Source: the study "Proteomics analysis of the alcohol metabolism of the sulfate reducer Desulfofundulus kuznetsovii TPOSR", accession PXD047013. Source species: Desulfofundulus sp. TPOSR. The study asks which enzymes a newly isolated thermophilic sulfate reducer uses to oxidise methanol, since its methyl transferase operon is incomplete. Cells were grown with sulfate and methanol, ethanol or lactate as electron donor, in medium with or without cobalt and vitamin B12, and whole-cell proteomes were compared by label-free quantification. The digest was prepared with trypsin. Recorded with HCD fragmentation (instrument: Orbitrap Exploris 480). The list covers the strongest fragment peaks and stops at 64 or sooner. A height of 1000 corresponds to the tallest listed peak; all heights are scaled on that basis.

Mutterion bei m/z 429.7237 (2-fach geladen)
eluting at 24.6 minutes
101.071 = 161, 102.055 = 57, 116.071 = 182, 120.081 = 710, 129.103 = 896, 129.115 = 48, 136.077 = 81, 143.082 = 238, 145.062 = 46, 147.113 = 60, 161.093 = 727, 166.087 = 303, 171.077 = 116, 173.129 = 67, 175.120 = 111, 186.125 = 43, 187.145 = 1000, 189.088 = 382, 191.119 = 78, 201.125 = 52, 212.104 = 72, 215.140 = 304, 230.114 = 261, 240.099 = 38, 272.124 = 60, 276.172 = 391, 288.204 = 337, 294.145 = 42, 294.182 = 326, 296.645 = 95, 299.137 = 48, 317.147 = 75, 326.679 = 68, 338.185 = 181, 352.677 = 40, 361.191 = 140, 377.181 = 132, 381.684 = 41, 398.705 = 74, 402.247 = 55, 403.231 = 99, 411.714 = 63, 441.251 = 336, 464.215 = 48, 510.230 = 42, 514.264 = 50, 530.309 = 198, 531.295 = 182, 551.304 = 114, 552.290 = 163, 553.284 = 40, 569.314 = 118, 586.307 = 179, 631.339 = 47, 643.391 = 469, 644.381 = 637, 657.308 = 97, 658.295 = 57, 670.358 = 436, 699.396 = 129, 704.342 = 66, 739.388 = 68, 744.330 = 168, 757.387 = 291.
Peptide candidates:
1. TSTQFKF: near certain, 99%
Modified residues: none
Elemental formula: C40H59N9O12
Share of listed intensity explained: 39%
Backbone bonds with an ion: 6 of 6
Assignments:
166.087: y1
294.182: y2
441.251: y3
569.314: y4
670.358: y5
757.387: y6
189.088: b2
276.172: y2-18
326.679: y5-18^2+
171.077: b2-18
272.124: b3-18
161.093: a2
299.137: STQ-18 internal
317.147: STQ internal
377.181: TQF internal
464.215: STQF internal
101.071: imm. Q
120.081: imm. F